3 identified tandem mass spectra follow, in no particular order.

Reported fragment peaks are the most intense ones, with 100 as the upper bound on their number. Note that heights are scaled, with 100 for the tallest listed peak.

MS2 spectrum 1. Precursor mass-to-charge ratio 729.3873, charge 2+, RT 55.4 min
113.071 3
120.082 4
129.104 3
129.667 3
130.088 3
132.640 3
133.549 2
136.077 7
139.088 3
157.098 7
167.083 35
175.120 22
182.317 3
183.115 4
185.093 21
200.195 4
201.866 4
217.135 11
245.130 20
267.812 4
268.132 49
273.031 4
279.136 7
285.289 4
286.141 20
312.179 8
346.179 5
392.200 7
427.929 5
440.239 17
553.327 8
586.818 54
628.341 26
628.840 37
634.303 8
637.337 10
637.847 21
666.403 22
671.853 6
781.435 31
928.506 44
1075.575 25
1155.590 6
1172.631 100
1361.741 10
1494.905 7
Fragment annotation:
y1 +R 175.12
y2 +H 312.18
y3 +Q 440.24
y4 +L 553.33
y5 +L 666.40
y6 +D 781.44
y7 +F 928.51
y8 +F 1075.58
y9 +P 1172.63
y9^2+ 586.82
y10^2+ +T 637.34
b2 +PS 185.09
b3 +T 286.14
y9-17 1155.59
y10-18^2+ 628.34
y11-18^2+ 671.85
b2-18 167.08
b3-18 268.13
a2 157.10
int. PF-28 217.14
int. PF 245.13
int. TPF 346.18
int. PFF 392.20
immonium F 120.08
y10-18^2+ 13C 628.84
Call: PSTPFFDLLQHR
Confidence in the match: 0.99
Runners-up: none
Theoretical neutral mass: 1456.7463 Da; Precursor neutral mass: 1456.760 Da

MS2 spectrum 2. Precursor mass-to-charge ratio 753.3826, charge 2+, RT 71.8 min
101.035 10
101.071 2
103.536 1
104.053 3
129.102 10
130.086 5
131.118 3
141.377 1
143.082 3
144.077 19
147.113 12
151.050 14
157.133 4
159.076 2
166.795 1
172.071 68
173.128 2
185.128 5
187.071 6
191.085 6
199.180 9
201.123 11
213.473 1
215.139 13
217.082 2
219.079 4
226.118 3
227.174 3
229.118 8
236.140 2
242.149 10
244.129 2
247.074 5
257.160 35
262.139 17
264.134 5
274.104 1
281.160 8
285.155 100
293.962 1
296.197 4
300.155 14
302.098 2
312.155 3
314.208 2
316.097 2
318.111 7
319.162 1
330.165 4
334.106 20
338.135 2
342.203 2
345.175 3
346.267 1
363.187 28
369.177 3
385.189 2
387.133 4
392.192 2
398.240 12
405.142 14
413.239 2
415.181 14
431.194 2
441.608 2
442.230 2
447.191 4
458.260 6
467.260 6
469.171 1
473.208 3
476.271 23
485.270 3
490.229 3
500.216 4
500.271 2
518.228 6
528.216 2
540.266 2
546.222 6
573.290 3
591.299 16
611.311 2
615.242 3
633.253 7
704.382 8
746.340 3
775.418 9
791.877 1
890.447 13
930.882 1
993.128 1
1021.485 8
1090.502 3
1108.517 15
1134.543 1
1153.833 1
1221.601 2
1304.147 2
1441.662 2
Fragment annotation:
y1 +K 147.11
y2 +D 262.14
y3 +T 363.19
y4 +L 476.27
y5 +D 591.30
y6 +L 704.38
y7 +A 775.42
y8 +D 890.45
y9 +M 1021.49
y10 +S 1108.52
y11 +L 1221.60
b1 +(+43.01)-G 101.04
b2 +A 172.07
b3 +L 285.16
b4 +L 398.24
b5 +S 485.27
y1-18 129.10
y1-17 130.09
y2-18 244.13
y3-18 345.18
y4-18 458.26
y5-18 573.29
y10-18 1090.50
b5-18 467.26
a2 144.08
a3 257.16
int. AL-28 157.13
int. DA-28 159.08
int. LS-28 173.13
int. AL 185.13
int. DA 187.07
int. SM-28 191.09
int. LL-28 199.18
int. LS 201.12
int. LT 215.14
int. TD 217.08
int. SM 219.08
int. LL 227.17
int. LD 229.12
int. MD 247.07
int. LLS-18 296.20
int. DAL 300.16
int. DLT-18 312.16
int. LLS 314.21
int. SMD-18 316.10
int. MDA 318.11
int. DLT 330.17
int. SMD 334.11
int. LDL 342.20
int. SMDA 405.14
int. ALDL 413.24
int. DALD 415.18
int. MDAL 431.19
int. LSMD 447.19
immonium M 104.05
Call: (+43.01)-GALLSMDALDLTDK
Confidence in the match: 0.99
Runners-up: none
Theoretical neutral mass: 1504.7443 Da; Precursor neutral mass: 1504.751 Da

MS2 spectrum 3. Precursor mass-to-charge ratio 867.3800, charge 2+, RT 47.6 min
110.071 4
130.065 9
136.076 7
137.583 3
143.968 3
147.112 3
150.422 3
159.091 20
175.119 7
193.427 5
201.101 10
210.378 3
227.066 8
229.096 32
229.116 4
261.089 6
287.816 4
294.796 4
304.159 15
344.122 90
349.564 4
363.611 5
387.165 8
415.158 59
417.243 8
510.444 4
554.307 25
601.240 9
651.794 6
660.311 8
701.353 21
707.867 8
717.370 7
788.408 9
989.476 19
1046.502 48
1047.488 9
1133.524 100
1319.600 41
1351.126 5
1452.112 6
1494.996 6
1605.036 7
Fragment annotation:
y1 +R 175.12
y2 +E 304.16
y3 +I 417.24
y4 +H 554.31
y5 +Y 717.37
y6 +A 788.41
y8 +SN 989.48
y9 +G 1046.50
y10 +S 1133.52
y11 +W 1319.60
y11^2+ 660.31
b1 +(+42.01)-W 229.10
b2 +D 344.12
b3 +A 415.16
b4 +W 601.24
y11-17^2+ 651.79
a1 201.10
a3 387.17
immonium H 110.07
immonium Y 136.08
immonium W 159.09
Call: (+42.01)-WDAWSGSNAYHIER
Confidence in the match: 0.99
Runners-up: none
Theoretical neutral mass: 1732.7594 Da; Precursor neutral mass: 1732.745 Da

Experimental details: organism=Homo sapiens. Digestion was done with trypsin. Ions fragmented via HCD.